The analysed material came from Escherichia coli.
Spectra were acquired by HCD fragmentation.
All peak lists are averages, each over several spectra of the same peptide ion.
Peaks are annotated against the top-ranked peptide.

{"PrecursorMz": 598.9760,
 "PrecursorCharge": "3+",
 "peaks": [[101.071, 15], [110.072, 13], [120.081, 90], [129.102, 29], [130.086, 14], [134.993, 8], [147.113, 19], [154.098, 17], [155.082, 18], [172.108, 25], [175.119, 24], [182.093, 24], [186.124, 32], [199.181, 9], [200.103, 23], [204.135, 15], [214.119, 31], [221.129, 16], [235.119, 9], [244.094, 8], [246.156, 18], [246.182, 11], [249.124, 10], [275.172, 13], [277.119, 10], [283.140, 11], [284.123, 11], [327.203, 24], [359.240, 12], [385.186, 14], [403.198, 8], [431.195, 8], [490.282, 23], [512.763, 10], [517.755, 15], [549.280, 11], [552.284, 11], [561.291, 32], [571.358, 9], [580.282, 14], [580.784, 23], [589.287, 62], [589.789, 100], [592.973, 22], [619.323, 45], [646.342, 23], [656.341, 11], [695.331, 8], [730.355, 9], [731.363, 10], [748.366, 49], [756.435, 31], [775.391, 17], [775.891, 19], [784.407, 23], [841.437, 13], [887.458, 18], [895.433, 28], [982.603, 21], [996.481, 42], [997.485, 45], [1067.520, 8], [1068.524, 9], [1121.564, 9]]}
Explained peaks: [(147.113, "y1 +K"), (204.135, "y2 +G"), (275.172, "y3 +A"), (731.363, "y7"), (887.458, "y9 +GV"), (512.763, "y10++ +H"), (1121.564, "y11 +P"), (561.291, "y11++"), (646.342, "y13++ +GL"), (244.094, "b2 +QD"), (129.102, "y1-H2O"), (130.086, "y1-NH3"), (186.124, "y2-H2O"), (552.284, "y11-H2O++"), (656.341, "b6-H2O"), (695.331, "b13-H2O++"), (101.071, "a1"), (592.973, "prec-H2O+++"), (385.186, "int GVNN"), (110.072, "imm(H)"), (120.081, "imm(F)")]
Ranking:
* QDFLGLPHGVNNDIAGK (confidence 0.98)
Modifications: none
Matched intensity: 31%
Backbone bonds with an ion: 9 of 16
Residues the ladder does not order: Q1-D2, F3-L4, G5-L6, G9-V10, N11-I14